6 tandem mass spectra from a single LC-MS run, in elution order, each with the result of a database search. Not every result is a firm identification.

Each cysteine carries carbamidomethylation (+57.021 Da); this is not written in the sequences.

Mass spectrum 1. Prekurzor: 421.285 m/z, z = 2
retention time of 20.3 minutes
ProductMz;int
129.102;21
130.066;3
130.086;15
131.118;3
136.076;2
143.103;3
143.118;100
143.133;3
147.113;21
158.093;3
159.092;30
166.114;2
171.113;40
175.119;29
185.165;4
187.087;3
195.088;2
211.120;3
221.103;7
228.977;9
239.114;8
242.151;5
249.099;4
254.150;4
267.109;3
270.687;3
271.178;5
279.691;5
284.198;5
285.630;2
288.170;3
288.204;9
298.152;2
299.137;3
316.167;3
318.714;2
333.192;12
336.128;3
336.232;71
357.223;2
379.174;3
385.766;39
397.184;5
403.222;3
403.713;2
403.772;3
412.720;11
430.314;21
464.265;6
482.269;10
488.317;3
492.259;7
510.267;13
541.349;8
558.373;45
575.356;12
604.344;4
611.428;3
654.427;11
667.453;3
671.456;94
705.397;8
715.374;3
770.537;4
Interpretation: AVLQK(me)IR, 0.90
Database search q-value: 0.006
Observed mass: 840.555 Da
Peak identities:
- 143.118: a2
- 671.456: y5
- 336.232: y5²⁺
- 558.373: y4
- 171.113: b2
- 385.766: y6²⁺
- 175.119: y1
- 430.314: y3
- 654.427: y5-NH3
- 288.204: y2
- 541.349: y4-NH3
- 284.198: b3
- 279.691: y4²⁺
- 271.178: y2-NH3
- 242.151: internal LQ
- 158.093: y1-NH3
- 667.453: b6

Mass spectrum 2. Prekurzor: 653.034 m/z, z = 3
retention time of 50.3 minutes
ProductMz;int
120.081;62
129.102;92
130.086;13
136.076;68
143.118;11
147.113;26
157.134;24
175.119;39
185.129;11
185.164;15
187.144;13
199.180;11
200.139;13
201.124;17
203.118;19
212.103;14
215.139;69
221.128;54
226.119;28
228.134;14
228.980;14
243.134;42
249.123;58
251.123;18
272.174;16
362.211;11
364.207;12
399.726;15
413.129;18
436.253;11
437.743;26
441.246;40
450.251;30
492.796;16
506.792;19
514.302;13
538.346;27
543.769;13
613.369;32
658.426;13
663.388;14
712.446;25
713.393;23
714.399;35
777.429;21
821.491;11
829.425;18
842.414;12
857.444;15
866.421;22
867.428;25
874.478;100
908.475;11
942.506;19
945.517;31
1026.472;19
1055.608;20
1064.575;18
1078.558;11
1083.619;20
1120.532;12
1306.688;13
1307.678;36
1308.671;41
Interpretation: not identified
Observed mass: 1956.080 Da

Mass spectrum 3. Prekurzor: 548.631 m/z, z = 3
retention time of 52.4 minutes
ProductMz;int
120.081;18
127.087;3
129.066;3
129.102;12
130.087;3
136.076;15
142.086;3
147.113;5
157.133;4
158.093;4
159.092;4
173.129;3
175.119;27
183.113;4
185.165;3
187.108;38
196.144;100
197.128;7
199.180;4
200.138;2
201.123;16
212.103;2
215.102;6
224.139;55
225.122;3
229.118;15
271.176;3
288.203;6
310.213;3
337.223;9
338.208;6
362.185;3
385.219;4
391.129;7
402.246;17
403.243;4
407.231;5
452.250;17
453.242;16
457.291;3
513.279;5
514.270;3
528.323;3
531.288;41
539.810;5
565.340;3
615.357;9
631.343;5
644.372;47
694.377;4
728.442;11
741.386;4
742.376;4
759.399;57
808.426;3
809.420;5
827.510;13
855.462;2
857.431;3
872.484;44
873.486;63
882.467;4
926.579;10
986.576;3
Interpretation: DVSGMDIVVISAGKPR, 0.95
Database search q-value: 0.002
Observed mass: 1642.871 Da
Peak identities:
- 187.108: a2
- 175.119: y1
- 827.510: y8
- 728.442: y7
- 926.579: y9
- 615.357: y6
- 215.102: b2
- 158.093: y1-NH3
- 528.323: y5
- 457.291: y4

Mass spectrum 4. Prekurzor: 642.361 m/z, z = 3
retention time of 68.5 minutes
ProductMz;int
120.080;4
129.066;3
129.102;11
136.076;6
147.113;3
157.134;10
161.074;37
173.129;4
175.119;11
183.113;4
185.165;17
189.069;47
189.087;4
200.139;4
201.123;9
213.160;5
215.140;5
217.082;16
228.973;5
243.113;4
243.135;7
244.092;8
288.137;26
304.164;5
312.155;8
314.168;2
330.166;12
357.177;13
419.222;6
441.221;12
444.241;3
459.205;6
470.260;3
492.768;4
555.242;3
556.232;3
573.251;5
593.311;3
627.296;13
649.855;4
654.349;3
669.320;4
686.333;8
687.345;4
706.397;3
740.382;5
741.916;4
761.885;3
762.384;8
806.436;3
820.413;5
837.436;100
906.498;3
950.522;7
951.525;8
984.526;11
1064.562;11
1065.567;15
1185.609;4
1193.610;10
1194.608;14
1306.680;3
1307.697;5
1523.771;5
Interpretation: none found
Observed mass: 1924.061 Da

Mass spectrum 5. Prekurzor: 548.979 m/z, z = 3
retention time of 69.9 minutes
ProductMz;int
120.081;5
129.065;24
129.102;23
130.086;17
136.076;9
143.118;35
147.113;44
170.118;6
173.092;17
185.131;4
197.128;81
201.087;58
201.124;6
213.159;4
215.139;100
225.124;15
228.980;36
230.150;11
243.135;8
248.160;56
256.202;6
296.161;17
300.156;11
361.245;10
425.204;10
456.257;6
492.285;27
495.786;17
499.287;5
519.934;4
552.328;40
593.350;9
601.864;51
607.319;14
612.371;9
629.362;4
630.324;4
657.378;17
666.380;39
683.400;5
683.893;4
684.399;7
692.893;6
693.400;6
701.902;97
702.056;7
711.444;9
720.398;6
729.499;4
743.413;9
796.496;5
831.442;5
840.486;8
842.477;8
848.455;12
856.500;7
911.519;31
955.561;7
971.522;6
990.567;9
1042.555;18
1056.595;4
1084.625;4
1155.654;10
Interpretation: EIAEVLK(me)QLDMLTK, 0.90
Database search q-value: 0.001
Observed mass: 1643.915 Da
Peak identities:
- 215.139: a2
- 701.902: y12²⁺
- 201.087: internal AE
- 248.160: y2
- 601.864: y10²⁺
- 147.113: y1
- 552.328: y9²⁺
- 666.380: y11²⁺
- 492.285: y4
- 129.102: y1-H2O
- 130.086: y1-NH3
- 296.161: b3-H2O
- 173.092: internal AE-CO
- 495.786: y8²⁺
- 657.378: y11-H2O²⁺
- 225.124: b2-H2O
- 848.455: y7
- 230.150: y2-H2O
- 300.156: internal AEV
- 361.245: y3
- 425.204: b4-H2O
- 593.350: y10-NH3²⁺
- 990.567: y8
- 243.135: b2
- 256.202: internal LK(me)
- 720.398: y6
- 693.400: y12-H2O²⁺+i
- 692.893: y12-H2O²⁺
- 499.287: internal K(me)QLD
- 213.159: internal VL

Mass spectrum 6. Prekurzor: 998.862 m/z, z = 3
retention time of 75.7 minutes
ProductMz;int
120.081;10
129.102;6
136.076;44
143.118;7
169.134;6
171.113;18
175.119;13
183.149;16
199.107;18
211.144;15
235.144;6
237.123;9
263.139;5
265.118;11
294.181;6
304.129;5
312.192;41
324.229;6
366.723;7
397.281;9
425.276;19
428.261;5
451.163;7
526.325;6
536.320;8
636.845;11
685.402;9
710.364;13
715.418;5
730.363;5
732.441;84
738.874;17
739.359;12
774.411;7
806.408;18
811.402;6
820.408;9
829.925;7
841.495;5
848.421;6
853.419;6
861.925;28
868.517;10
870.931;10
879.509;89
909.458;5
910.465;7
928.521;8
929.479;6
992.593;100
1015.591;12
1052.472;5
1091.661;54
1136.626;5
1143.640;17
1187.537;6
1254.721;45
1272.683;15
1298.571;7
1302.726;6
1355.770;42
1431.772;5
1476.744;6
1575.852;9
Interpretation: TPLITAK(me)EFQEM(ox)GYTYVIFPVTIFR, 0.65; or TPLITAKE(me)FQEM(ox)GYTYVIFPVTIFR, 0.20
Observed mass: 2993.564 Da
Peak identities (top candidate):
- 992.593: y8
- 879.509: y7
- 732.441: y6
- 1091.661: y9
- 1254.721: y10
- 136.076: immonium Y
- 1355.770: y11
- 312.192: b3
- 861.925: b15-H2O²⁺
- 425.276: b4
- 199.107: b2
- 171.113: a2
- 1143.640: b10
- 738.874: b13²⁺
- 183.149: internal PL-CO
- 1272.683: b11
- 211.144: internal PL
- 175.119: y1
- 710.364: b12²⁺
- 1015.591: b9
- 636.845: b11²⁺
- 265.118: internal YT
- 868.517: b8
- 870.931: b15²⁺
- 120.081: immonium F
- 820.408: b14²⁺
- 1575.852: y13
- 237.123: internal YT-CO
- 397.281: a4
- 536.320: y4
- 366.723: y6²⁺
- 235.144: internal YV-CO
- 811.402: b14-H2O²⁺
- 294.181: b3-H2O
- 1476.744: b13
- 324.229: internal PLI
- 526.325: b5
- 715.418: y6-NH3
- 730.363: b13-NH3²⁺
- 263.139: internal YV

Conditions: Recorded for this sample: organism: Metallosphaera javensis and Candidatus Micrarchaeota ARM-1; material: whole cells; treatment: co-culture with symbiont ARM-1. Protease used: trypsin. Setup: Orbitrap Exploris 480, HCD.